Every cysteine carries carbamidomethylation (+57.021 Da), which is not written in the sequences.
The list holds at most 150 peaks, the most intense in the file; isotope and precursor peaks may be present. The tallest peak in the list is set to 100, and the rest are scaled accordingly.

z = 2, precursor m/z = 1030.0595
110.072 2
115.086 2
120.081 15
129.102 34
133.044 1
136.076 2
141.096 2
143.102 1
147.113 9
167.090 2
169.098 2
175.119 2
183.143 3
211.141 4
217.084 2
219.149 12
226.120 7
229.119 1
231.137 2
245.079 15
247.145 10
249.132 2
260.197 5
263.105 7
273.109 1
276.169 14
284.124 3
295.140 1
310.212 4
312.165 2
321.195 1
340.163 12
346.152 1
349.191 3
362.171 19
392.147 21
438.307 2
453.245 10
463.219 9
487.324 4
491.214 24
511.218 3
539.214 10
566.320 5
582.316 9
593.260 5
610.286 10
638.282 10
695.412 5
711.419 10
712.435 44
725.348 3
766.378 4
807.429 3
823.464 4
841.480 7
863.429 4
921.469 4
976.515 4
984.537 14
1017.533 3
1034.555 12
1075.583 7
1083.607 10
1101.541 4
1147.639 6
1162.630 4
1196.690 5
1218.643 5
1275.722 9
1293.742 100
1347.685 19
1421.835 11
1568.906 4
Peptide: VFDEFKPLVE(+14.02)EPQNLIK
Posterior probability: 90%
Formula: C97H151N21O28
Theoretical neutral mass: 2058.1037 Da
Matched intensity: 86%
Bond coverage: 13 of 16
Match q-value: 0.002
Protein match: Albumin (ALB, P02768)
Protein positions: 397-413
Peak annotations: 147.113 y1; 260.197 y2; 487.324 y4; 712.435 y6; 841.480 y7; 984.537 y8; 1083.607 y9; 1196.690 y10; 1293.742 y11; 1421.835 y12; 711.419 y12 2+; 1568.906 y13; 247.145 b2; 362.171 b3; 491.214 b4; 638.282 b5; 766.378 b6; 863.429 b7; 976.515 b8; 1075.583 b9; 1218.643 b10; 1347.685 b11; 129.102 y1-H2O; 695.412 y6-NH3; 823.464 y7-H2O; 1275.722 y11-H2O; 219.149 a2; 463.219 a4; 610.286 a5; 217.084 int(DE-CO); 226.120 int(PQ); 245.079 int(DE); 263.105 int(FD); 273.109 int(E(+14.02)E); 276.169 int(FK); 310.212 int(PLV); 340.163 int(PQN); 392.147 int(FDE); 438.307 int(KPLV); 453.245 int(PQNL); 539.214 int(FDEF); 582.316 int(PLVE(+14.02)E); 120.081 Imm-F

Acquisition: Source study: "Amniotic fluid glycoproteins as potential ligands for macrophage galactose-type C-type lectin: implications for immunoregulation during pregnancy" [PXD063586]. Sampled organism(s): Homo sapiens. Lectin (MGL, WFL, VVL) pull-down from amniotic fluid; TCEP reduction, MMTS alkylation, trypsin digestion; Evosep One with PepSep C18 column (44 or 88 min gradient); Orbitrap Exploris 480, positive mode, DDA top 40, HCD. Sample conditions: material: amniotic fluid. The enzyme used for digestion was trypsin. The spectra were recorded on Orbitrap Exploris 480.